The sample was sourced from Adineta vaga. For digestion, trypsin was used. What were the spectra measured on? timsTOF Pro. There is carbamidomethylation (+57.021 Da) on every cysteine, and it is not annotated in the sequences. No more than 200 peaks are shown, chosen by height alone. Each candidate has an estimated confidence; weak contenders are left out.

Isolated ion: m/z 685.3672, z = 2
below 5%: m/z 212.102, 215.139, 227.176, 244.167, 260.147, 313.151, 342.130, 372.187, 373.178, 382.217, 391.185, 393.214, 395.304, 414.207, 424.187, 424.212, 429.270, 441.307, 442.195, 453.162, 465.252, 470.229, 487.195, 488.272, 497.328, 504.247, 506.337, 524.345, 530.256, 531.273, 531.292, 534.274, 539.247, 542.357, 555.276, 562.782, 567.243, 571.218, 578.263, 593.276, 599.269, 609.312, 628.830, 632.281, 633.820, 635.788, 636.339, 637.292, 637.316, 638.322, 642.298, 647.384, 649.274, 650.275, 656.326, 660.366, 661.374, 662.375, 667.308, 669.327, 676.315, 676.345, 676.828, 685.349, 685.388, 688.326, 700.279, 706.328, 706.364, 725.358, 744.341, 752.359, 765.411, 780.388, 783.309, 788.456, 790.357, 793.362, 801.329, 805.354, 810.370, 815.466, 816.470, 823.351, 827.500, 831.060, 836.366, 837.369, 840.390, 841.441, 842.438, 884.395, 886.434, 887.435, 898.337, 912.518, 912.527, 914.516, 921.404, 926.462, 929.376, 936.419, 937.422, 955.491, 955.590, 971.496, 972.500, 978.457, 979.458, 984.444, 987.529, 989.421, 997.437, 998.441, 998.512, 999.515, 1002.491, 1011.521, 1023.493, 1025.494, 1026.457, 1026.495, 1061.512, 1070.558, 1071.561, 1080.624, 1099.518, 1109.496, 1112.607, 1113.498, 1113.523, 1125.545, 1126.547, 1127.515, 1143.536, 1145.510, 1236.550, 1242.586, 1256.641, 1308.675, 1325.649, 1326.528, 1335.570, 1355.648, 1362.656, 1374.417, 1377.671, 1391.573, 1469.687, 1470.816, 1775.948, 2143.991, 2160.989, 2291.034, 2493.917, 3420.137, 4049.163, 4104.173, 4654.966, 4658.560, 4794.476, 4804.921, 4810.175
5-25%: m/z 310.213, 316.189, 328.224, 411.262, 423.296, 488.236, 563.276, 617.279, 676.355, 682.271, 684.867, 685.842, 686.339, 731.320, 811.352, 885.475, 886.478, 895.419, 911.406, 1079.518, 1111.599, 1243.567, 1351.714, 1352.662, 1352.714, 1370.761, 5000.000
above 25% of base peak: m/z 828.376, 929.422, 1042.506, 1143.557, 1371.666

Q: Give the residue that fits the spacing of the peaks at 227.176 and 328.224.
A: A difference of 101.048 is observed; it matches threonine (T), residue mass 101.048.

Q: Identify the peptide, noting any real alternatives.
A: IITITPNEPEDK (secure, 99%)

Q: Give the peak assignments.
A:
212.102	internal PN
215.139	internal IT
227.176	b2+
310.213	b3-H2O+
313.151	internal TPN
316.189	internal TIT
328.224	b3+
342.130	internal PED
391.185	y3+
423.296	b4-H2O+
429.270	internal ITIT
441.307	b4+
442.195	internal TPNE
470.229	y4-H2O+
488.236	y4+
524.345	b5-H2O+
542.357	b5+
563.276	y10-H2O++
567.243	internal PNEPE
599.269	y5-H2O+
617.279	y5+
628.830	y11++
676.355	precursor-H2O++
682.271	internal PNEPED
731.320	y6+
810.370	y7-H2O+
811.352	y7-NH3+
828.376	y7+
911.406	y8-H2O+
929.422	y8+
1042.506	y9+
1125.545	y10-H2O+
1143.557	y10+
1256.641	y11+

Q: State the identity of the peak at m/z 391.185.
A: Assignment for m/z 391.185: y3+, i.e. the last 3 residues (EDK), charge 1+.

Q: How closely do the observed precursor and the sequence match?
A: Since the calculated m/z is 685.3641, the error works out to +4.5 ppm.